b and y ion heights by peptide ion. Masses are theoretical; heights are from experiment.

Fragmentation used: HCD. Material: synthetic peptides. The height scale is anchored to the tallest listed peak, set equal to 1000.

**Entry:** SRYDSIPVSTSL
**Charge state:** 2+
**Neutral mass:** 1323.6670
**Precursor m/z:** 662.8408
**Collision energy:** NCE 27
m/z Int. assignment
132.102 36 y(1)
219.134 320 y(2)
244.140 7 b(2)
320.182 67 y(3)
361.677 9 b(6) 2+
407.214 85 y(4)
410.203 241 b(7) 2+
459.738 102 b(8) 2+
503.254 54 b(9) 2+
506.282 6 y(5)
522.231 34 b(4)
553.777 8 b(10) 2+
597.293 11 b(11) 2+
603.335 516 y(6)
609.263 78 b(5)
716.419 8 y(7)
722.347 1000 b(6)
819.400 10 b(7)
918.468 461 b(8)
918.478 461 y(9)
1005.500 187 b(9)
1106.548 149 b(10)
1193.580 25 b(11)
$$$$

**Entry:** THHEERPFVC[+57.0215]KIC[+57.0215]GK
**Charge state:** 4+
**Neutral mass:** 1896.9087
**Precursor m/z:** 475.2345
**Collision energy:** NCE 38
m/z Int. assignment
147.113 314 y(1)
204.134 469 y(2)
239.114 928 b(2)
303.176 25 y(5) 2+
364.165 1000 y(3)
376.173 136 b(3)
383.191 50 y(6) 2+
395.683 43 b(6) 2+
444.210 48 b(7) 2+
465.241 25 y(11) 3+
477.249 426 y(4)
505.215 30 b(4)
517.744 204 b(8) 2+
553.941 362 y(13) 3+
554.786 18 y(9) 2+
567.278 90 b(9) 2+
599.628 19 y(14) 3+
605.344 114 y(5)
632.836 23 y(10) 2+
647.293 23 b(10) 2+
697.358 60 y(11) 2+
711.341 22 b(11) 2+
761.879 106 y(12) 2+
765.375 139 y(6)
790.359 34 b(6)
864.443 35 y(7)
1133.549 25 b(9)
$$$$

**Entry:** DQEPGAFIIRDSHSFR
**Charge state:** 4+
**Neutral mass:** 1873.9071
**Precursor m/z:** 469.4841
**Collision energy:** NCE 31
m/z Int. assignment
175.119 88 y(1)
244.093 330 b(2)
302.151 15 y(7) 3+
317.159 97 y(5) 2+
373.135 54 b(3)
409.219 118 y(3)
426.563 50 y(10) 3+
450.242 54 y(11) 3+
452.723 57 y(7) 2+
501.600 533 y(13) 3+
509.265 224 y(8) 2+
546.278 27 y(4)
565.807 336 y(9) 2+
633.310 79 y(5)
639.341 424 y(10) 2+
674.860 226 y(11) 2+
703.370 1000 y(12) 2+
748.337 21 y(6)
751.897 29 y(13) 2+
$$$$

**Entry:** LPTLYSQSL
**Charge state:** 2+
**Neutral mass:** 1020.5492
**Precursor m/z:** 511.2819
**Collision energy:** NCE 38
m/z Int. assignment
132.102 1000 y(1)
211.144 175 b(2)
219.134 528 y(2)
312.192 625 b(3)
425.276 216 b(4)
588.339 152 b(5)
$$$$

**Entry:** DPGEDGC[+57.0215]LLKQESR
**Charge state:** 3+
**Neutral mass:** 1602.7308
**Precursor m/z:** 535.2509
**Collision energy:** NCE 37
m/z Int. assignment
175.119 269 y(1)
213.087 279 b(2)
262.151 607 y(2)
270.108 152 b(3)
324.177 89 y(5) 2+
380.719 55 y(6) 2+
391.194 241 y(3)
399.151 141 b(4)
437.261 71 y(7) 2+
514.178 12 b(5)
517.277 101 y(8) 2+
519.252 800 y(4)
545.787 519 y(9) 2+
571.199 14 b(6)
603.301 362 y(10) 2+
647.347 1000 y(5)
667.822 120 y(11) 2+
696.333 590 y(12) 2+
731.230 29 b(7)
744.859 33 y(13) 2+
760.431 663 y(6)
844.314 17 b(8)
873.515 308 y(7)
1033.546 63 y(8)
1090.567 93 y(9)
1205.594 75 y(10)
$$$$

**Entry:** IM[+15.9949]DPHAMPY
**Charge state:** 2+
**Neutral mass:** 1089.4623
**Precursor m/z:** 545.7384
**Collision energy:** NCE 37
m/z Int. assignment
182.081 164 y(1)
261.127 48 b(2)
279.134 1000 y(2)
305.636 273 b(5) 2+
341.155 156 b(6) 2+
376.154 140 b(3)
410.174 29 y(3)
473.206 13 b(4)
610.265 141 b(5)
681.302 226 b(6)
715.323 78 y(6)
812.343 71 b(7)
977.386 16 y(8)
$$$$